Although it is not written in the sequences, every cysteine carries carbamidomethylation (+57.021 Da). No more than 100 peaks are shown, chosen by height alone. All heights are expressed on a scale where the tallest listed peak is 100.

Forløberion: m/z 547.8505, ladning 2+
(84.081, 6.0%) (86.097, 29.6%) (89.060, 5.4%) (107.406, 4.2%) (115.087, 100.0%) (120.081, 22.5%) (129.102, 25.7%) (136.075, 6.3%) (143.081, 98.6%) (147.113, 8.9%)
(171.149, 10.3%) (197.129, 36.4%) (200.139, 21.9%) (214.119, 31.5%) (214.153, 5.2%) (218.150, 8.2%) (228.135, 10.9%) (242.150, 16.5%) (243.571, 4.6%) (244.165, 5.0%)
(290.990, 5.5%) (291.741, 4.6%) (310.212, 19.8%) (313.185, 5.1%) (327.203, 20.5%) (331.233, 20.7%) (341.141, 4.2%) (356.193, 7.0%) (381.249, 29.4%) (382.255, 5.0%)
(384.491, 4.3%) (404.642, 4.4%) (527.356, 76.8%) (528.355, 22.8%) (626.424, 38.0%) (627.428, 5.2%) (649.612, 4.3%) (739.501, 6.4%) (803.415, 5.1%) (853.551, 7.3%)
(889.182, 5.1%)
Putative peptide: (carb)-VVNIVPVIAK (prob. 0.99)
Molecular formula: C51H91N13O13
Precursor error: +0.5 ppm
From protein: Septin-9 (SEPTIN9, Q9UHD8)
Location: 436-445
Explained peaks:
  147.11 y1
  218.15 y2
  331.23 y3
  527.36 y5
  626.42 y6
  739.50 y7
  853.55 y8
  143.08 b1
  242.15 b2
  356.19 b3
  129.10 y1-H2O
  200.14 y2-H2O
  115.09 a1
  214.15 a2
  197.13 internal VP
  214.12 internal VN
  228.14 internal NI
  310.21 internal IVP
  327.20 internal VNI
  381.25 internal PVIA
  84.08 K-NH3 immonium
  86.10 L/I immonium
  382.26 internal PVIA iso1
  528.36 y5 iso1
  627.43 y6 iso1

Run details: organism=Homo sapiens. Conditions of this sample: material: lung tissue; clinical group: adjacent non-tumor lung; method: label-free LC-MS/MS, Q Exactive, basic reversed-phase fractionation; fraction: bRPLC fraction 08. The peptides result from digestion with trypsin. Fragmentation = HCD.